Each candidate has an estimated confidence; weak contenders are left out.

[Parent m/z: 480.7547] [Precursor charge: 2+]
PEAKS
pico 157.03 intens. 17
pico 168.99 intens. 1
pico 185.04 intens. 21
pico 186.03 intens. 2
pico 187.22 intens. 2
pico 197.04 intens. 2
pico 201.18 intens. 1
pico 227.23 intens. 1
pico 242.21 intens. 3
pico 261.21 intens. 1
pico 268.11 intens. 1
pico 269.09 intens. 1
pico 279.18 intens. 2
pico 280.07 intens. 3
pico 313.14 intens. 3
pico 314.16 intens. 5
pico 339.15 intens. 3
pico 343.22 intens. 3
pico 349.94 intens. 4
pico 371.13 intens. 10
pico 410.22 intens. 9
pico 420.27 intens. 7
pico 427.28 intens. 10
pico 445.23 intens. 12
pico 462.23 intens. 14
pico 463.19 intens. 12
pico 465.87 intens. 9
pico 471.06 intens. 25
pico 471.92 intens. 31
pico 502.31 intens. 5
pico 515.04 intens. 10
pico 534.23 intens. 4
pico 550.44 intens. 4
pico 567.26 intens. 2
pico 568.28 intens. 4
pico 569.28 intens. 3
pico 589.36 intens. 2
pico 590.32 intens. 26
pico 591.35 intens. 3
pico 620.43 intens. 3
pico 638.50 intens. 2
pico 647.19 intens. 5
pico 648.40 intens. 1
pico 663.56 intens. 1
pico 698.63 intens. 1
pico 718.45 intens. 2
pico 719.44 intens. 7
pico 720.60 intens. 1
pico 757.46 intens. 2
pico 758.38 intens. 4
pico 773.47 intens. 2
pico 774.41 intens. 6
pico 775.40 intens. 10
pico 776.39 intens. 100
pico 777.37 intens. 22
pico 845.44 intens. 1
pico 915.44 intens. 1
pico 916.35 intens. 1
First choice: ALGEYLER(+10.01)
Match confidence: 99%
Calculated mass: 959.4952 Da
Precursor mass error: -0.3 ppm
Bond coverage: 6 of 7
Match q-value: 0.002
Source protein: Cytoplasmic dynein 1 heavy chain 1 (DYNC1H1, Q14204)
Position in protein: 1614-1621
Protein's organism: Homo sapiens
Neutral mass: 959.495 Da
Residues whose order the peaks leave open: E7-R8
Peak identities: 157.03 [a2]; 185.04 [y1 or b2]; 242.21 [b3]; 314.16 [y2]; 343.22 [a4]; 371.13 [b4]; 410.22 [y3-NH3]; 427.28 [y3]; 445.23 [y7^2]; 471.92 [precursor-H2O^2]; 534.23 [b5]; 590.32 [y4]; 591.35 [y4+i]; 647.19 [b6]; 719.44 [y5]; 720.60 [y5+i]; 776.39 [y6]; 777.37 [y6+i]

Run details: Source species: Homo sapiens. Triple SILAC (K0R0 control, K4R6 GFP-NHP2, K8R10 GFP-GAR1) HEK293 Flp-In T-REx cells; GFP-Trap IP, pooled beads, SDS elution, SDS-PAGE, 10 gel slices, in-gel trypsin digestion; nanoLC-MS/MS on LTQ Orbitrap Elite with CID ion-trap MS/MS. Recorded for this sample: strain: HEK293 Flp-In T-REx; material: GFP-Trap immunoprecipitate from whole-cell extract; treatment: doxycycline induction of GFP-tagged bait; time: 3 h induction; extract: SDS-PAGE gel slices, in-gel trypsin digest; mixed silac conditions: parental control cells (light), GFP-NHP2 (medium), GFP-GAR1 (heavy). The digesting enzyme was trypsin. These spectra were measured on LTQ Orbitrap Elite. Low-resolution MS/MS; allow 0.5 m/z on fragment masses.